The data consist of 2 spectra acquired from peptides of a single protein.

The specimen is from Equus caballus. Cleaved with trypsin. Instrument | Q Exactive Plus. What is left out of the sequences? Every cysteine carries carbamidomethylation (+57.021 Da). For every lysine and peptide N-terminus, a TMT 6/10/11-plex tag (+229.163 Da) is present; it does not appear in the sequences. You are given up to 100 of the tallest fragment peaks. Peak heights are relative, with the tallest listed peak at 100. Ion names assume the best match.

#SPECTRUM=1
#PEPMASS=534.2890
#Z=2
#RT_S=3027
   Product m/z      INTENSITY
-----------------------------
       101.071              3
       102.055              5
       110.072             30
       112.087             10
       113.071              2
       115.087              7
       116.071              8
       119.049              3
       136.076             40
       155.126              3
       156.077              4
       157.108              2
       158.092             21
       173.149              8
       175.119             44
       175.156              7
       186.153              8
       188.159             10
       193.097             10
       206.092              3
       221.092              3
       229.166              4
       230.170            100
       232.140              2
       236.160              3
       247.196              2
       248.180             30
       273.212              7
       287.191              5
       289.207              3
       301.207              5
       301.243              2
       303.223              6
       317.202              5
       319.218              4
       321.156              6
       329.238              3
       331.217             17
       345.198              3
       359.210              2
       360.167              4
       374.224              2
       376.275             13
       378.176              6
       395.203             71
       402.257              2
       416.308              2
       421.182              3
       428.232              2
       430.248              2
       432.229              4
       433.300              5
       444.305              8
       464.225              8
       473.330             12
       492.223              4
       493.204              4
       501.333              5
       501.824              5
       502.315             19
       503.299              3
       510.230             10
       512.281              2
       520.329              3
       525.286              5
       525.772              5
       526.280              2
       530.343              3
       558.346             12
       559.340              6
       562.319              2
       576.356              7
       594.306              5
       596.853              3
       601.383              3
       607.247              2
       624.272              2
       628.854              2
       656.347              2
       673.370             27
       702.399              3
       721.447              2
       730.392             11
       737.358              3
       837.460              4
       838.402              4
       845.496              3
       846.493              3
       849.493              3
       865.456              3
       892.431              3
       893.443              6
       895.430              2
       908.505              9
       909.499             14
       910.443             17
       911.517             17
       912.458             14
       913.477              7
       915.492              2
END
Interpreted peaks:
- 112.087: imm(R-NH3)
- 136.076: imm(Y)
- 157.108: y1-H2O+
- 158.092: y1-NH3+
- 175.119: y1+
- 230.170: cleaved tag
- 303.223: a1+
- 321.156: y2-NH3+
- 331.217: b1+
- 378.176: y3-NH3+
- 395.203: y3+
- 416.308: a2+
- 444.305: b2+
- 492.223: y4-H2O+
- 493.204: y4-NH3+
- 510.230: y4+
- 525.286: prec-H2O++
- 525.772: prec-NH3++
- 530.343: a3+
- 558.346: b3+
- 607.247: y5-NH3+
- 624.272: y5+
- 656.347: b4-NH3+
- 673.370: b4+
- 702.399: a5+
- 730.392: b5+
- 737.358: y6+
Best candidate: TLNN[Deamidated]GYR (0.99)

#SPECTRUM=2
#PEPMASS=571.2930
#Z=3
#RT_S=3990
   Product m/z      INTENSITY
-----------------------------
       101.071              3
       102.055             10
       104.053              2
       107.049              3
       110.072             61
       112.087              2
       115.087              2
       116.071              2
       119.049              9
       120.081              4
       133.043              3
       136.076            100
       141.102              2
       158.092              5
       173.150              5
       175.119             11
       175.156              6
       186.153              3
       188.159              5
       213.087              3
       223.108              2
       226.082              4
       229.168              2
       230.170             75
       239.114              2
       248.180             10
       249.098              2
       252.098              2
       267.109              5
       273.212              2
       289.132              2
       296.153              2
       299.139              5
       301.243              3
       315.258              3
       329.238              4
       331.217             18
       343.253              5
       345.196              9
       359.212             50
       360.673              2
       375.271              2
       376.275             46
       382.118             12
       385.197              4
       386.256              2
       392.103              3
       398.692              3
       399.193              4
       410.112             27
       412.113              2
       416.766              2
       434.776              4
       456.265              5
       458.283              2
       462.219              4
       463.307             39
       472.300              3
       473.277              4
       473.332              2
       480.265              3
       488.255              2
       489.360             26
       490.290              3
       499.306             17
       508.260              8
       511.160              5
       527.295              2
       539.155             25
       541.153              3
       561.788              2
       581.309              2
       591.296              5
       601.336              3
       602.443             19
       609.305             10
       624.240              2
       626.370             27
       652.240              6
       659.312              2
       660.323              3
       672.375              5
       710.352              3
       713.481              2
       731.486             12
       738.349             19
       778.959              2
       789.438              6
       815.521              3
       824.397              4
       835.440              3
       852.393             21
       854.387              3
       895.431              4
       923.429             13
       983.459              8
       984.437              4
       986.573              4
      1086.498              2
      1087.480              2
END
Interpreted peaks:
- 102.055: imm(E)
- 136.076: imm(Y)
- 230.170: cleaved tag
- 345.196: b1+
- 376.275: y1+
- 463.307: y2+
- 480.265: a2+
- 508.260: b2+
- 626.370: y3+
- 789.438: y4+
- 895.431: a6+
- 923.429: b6+
- 1086.498: b7+
Best candidate: DYAENTYYSK (0.98)

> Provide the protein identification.
Carbonic anhydrase (CA6, B7X749).

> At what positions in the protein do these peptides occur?
DYAENTYYSK (168-177), TLNNGYR (256-262).

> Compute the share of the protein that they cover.
Coverage by residue: 17 of 319 (5%).